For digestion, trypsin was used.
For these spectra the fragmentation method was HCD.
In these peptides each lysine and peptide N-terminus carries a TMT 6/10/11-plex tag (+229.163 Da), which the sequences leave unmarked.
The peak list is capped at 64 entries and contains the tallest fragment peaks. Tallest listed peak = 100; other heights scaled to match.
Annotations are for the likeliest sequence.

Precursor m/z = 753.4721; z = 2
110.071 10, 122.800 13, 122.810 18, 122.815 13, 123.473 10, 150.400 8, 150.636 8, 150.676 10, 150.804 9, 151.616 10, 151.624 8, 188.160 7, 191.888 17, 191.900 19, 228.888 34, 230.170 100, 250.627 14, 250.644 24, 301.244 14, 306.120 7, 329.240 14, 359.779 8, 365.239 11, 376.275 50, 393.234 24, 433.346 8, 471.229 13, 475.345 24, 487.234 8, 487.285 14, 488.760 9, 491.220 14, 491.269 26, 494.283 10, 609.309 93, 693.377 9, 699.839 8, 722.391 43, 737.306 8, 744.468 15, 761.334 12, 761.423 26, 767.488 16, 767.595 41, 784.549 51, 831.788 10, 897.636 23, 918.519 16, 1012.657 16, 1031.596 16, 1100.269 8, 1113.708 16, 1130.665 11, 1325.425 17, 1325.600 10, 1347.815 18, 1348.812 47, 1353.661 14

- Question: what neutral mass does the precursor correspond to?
  Using (m/z − 1.00728) × 2, the mass is 1504.930 Da.

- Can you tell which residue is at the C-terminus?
  Lysine, symbol K.

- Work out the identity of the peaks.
  tag ion: 230.170
a1+: 365.239
y1+: 376.275
b1+: 393.234
y2+: 475.345
b2+: 494.283
b3+: 609.309
b4+: 722.391
precursor-H2O++: 744.468
y5+: 784.549
y6+: 897.636
b6+: 918.519
y7+: 1012.657
b7+: 1031.596
y8+: 1113.708
b8+: 1130.665

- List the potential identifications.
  {"YTDLPVIVK": "99%"}